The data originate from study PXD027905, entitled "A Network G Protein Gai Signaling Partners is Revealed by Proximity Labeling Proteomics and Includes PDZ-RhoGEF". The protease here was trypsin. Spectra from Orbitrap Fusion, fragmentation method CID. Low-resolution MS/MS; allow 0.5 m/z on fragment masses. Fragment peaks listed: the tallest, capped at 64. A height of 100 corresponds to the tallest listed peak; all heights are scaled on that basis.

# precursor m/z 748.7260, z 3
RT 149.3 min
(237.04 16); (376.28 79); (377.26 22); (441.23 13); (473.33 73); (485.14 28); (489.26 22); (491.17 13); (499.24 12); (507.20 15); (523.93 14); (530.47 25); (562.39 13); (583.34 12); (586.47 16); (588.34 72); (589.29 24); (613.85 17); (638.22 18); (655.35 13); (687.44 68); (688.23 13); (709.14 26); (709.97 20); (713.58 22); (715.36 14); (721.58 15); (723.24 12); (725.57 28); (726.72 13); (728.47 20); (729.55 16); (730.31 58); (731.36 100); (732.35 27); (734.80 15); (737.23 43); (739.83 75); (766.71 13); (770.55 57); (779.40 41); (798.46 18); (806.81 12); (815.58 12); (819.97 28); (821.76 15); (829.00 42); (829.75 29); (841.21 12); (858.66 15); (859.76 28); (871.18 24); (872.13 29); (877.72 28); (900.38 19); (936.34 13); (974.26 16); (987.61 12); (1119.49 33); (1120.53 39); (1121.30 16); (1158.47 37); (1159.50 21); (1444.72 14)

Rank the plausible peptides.
[Acetyl]-MVTEQEVDAIGQTLVDPK[TMT6plex] - 99%

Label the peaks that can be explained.
376.28 y1, 473.33 y2, 588.34 y3, 687.44 y4, 770.55 b14-H2O²⁺, 829.00 b15²⁺, 779.40 b14²⁺, 1158.47 b10, 485.14 b4-H2O, 819.97 b15-H2O²⁺, 589.29 y3 M+1, 377.26 y1 M+1, 1159.50 b10 M+1, 798.46 y13-H2O²⁺, 1444.72 b13, 936.34 y15²⁺

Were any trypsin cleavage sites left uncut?
No missed sites.